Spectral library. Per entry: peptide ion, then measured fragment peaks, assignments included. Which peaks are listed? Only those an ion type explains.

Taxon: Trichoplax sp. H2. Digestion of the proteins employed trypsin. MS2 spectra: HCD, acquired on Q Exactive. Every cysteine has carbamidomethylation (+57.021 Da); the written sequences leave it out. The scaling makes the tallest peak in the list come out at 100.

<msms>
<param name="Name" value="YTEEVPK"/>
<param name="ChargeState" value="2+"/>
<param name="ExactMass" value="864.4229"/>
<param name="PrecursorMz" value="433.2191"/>
<x>70.0657 72.0814 74.0607 84.0449 84.0812 101.1076 102.0550 129.1020 130.0861 136.0756 147.1126 226.1544 237.1225 244.1651 247.1068 265.1187 343.2336 360.1391 472.2751 601.3179</x>
<relInt>9.84 19.29 9.91 6.40 28.32 1.89 1.59 26.64 10.04 100.00 10.64 6.08 15.56 41.94 1.98 2.09 2.26 1.91 1.97 2.80</relInt>
<assignment>"imm(P)" "imm(V)" "imm(T)" "imm(E-H2O)" "imm(K-NH3)" "imm(K)" "imm(E)" "y1-H2O" "y1-NH3" "imm(Y)" "y1" "y2-H2O" "a2" "y2" "b2-H2O" "b2" "y3" "internal TEE" "y4" "y5"</assignment>
</msms>
ID confidence: firm

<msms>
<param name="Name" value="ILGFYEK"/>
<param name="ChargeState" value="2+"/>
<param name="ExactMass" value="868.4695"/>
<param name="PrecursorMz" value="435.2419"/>
<x>84.0450 84.0812 86.0968 120.0809 129.1021 130.0869 136.0757 147.1123 199.1802 205.0956 227.1744 258.1447 276.1550 293.1131 368.1606 439.2188 643.3044 756.3843</x>
<relInt>1.16 4.43 100.00 8.78 7.84 1.12 13.32 4.27 23.90 1.22 1.59 2.07 1.89 1.27 2.04 2.48 4.59 1.34</relInt>
<assignment>"imm(E-H2O)" "imm(K-NH3)" "imm(L/I)" "imm(F)" "y1-H2O" "y1-NH3" "imm(Y)" "y1" "a2" "internal GF" "b2" "y2-H2O" "y2" "internal YE" "internal GFY" "y3" "y5" "y6"</assignment>
</msms>
ID confidence: firm

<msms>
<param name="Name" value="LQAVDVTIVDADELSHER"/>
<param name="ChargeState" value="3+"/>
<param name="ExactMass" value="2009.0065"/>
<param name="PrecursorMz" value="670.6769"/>
<x>175.1184 187.1072 187.1443 201.1228 215.1020 215.1389 225.1229 242.1491 286.1378 298.1397 313.1856 316.1478 429.2333 441.2229 528.2463 585.7744 641.3397 642.3234 692.8407 770.3842 884.9358 885.4094 940.4476 956.4391 1071.4690 1170.5364 1283.6388 1384.6693</x>
<relInt>31.35 13.16 27.88 12.54 13.18 25.42 47.95 100.00 53.37 30.91 57.23 11.35 13.98 8.79 12.35 10.64 11.15 15.76 10.87 13.55 13.23 30.52 7.90 36.82 82.96 74.32 27.49 26.76</relInt>
<assignment>"y1" "internal VD-CO" "internal TI-CO" "internal VT" "internal VD" "internal TI" "b2-NH3" "b2" "internal AVD" "internal DVT-H2O" "b3" "internal DVT" "internal DVTI" "y3" "y4" "y10(2+)" "y5" "y11(2+)" "y12(2+)" "y6" "y16(2+)" "y7" "y17-NH3(2+)" "y8" "y9" "y10" "y11" "y12"</assignment>
</msms>
ID confidence: firm